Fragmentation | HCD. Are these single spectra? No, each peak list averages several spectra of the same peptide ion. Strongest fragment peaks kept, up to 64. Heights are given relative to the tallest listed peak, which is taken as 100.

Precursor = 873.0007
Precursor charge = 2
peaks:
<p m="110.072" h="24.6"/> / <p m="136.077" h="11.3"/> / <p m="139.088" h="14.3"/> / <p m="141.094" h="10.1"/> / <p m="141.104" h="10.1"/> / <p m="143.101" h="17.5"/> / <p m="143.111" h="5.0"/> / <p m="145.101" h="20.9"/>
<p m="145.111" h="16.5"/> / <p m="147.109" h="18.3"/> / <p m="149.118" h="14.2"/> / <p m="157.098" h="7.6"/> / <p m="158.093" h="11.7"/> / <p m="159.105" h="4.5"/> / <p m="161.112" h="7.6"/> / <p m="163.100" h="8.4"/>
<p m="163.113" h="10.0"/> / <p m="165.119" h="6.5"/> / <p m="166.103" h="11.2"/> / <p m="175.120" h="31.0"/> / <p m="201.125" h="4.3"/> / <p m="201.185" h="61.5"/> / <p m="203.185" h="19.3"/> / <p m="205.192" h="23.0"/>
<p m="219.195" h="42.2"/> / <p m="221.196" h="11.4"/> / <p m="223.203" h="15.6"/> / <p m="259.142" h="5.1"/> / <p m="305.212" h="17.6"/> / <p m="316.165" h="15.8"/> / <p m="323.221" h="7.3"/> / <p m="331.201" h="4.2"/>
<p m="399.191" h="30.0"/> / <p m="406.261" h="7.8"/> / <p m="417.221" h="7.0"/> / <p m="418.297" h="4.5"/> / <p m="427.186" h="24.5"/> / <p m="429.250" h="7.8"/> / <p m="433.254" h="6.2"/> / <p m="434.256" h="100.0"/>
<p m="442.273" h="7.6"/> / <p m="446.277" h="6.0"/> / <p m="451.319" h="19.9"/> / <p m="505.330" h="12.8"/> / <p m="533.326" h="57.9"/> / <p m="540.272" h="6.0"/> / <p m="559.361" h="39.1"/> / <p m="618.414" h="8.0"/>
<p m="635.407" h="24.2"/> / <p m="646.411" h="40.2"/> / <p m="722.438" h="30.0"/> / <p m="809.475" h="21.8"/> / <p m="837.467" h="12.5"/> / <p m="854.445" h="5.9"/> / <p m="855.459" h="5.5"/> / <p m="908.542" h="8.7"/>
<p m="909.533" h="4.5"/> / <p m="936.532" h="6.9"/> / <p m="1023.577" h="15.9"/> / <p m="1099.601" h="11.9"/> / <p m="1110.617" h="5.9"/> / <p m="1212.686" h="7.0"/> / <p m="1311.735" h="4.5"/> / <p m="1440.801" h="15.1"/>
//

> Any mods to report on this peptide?
Yes, it carries an iTRAQ 8-plex tag on the N-terminus and an iTRAQ 8-plex tag on K10.

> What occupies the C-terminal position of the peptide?
It is lysine (K).

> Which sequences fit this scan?
[iTRAQ8plex]-EVIYVDSPSK[iTRAQ8plex]
Match probability: 99%
Lower-ranked matches: none close

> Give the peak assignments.
imm. Y 136.077
intact tag 305.212
internal-VDSP 399.191
a_1 406.261
b_1 434.256
y_1 451.319
a_2 505.330
b_2 533.326
a_3 618.414
y_3 635.407
b_3 646.411
y_4 722.438
b_4 809.475
y_5 837.467
b_5 908.542
b_5 M+1 909.533
y_6 936.532
b_6 1023.577
y_7 1099.601
y_8 1212.686

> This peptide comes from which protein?
Elongation factor 4 (lepA, P60785), residues 380 to 389.

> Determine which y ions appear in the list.
y1, y3, y4, y5, y6, y7 and y8.

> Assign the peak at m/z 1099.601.
m/z 1099.601 corresponds to y_7, i.e. the last 7 residues (YVDSPSK), charge 1+.

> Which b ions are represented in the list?
b1, b2, b3, b4, b5 and b6.